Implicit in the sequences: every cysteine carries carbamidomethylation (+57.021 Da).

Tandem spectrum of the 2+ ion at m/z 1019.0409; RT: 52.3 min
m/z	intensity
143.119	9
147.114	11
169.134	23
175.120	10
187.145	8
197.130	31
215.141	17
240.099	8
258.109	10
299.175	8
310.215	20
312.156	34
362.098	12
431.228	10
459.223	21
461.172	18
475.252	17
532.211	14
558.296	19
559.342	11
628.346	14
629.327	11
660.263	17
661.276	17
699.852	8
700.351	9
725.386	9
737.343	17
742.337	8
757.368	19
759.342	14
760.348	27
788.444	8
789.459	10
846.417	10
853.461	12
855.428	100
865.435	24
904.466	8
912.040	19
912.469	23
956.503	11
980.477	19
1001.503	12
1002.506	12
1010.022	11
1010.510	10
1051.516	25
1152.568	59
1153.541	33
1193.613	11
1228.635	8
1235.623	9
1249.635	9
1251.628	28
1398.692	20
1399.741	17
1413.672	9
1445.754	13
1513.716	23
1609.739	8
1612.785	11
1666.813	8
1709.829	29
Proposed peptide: ITLPVDFVTADKFDE[Methyl]NAK
ID confidence: leaning
Other contenders: ITLPVDFVTADKFDENAK[Methyl], doubtful
From protein: Phosphoglycerate kinase 1 (PGK1, P00558) | Species: Homo sapiens | Observed mass: 2036.067 Da
Fragment annotation, taking the likeliest candidate:
143.119	9	?
147.114	11	y1
169.134	23	?
175.120	10	?
187.145	8	a2
197.130	31	b2-H2O
215.141	17	b2
240.099	8	internal E[Methyl]N-H2O
258.109	10	internal E[Methyl]N
299.175	8	?
310.215	20	b3-H2O
312.156	34	internal PVD
362.098	12	?
431.228	10	?
459.223	21	internal PVDF
461.172	18	?
475.252	17	y4
532.211	14	?
558.296	19	internal PVDFV
559.342	11	?
628.346	14	?
629.327	11	?
660.263	17	?
661.276	17	?
699.852	8	y12++
700.351	9	y12++ isotope
725.386	9	?
737.343	17	y6
742.337	8	?
757.368	19	y13++
759.342	14	?
760.348	27	?
788.444	8	?
789.459	10	?
846.417	10	y15-H2O++
853.461	12	?
855.428	100	y15++
865.435	24	y7
904.466	8	?
912.040	19	?
912.469	23	?
956.503	11	?
980.477	19	y8
1001.503	12	?
1002.506	12	?
1010.022	11	precursor-H2O++
1010.510	10	precursor-NH3++
1051.516	25	y9
1152.568	59	y10
1153.541	33	?
1193.613	11	?
1228.635	8	?
1235.623	9	?
1249.635	9	?
1251.628	28	y11
1398.692	20	y12
1399.741	17	?
1413.672	9	?
1445.754	13	?
1513.716	23	y13
1609.739	8	?
1612.785	11	y14
1666.813	8	?
1709.829	29	y15

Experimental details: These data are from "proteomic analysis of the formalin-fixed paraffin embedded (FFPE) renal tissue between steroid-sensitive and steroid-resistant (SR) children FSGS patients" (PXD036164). Taxonomy: Homo sapiens. Experimental condition: material: kidney biopsy, formalin-fixed paraffin-embedded; clinical group: focal segmental glomerulosclerosis (children). The digesting enzyme was trypsin. Instrument: Q Exactive HF (fragmentation by HCD).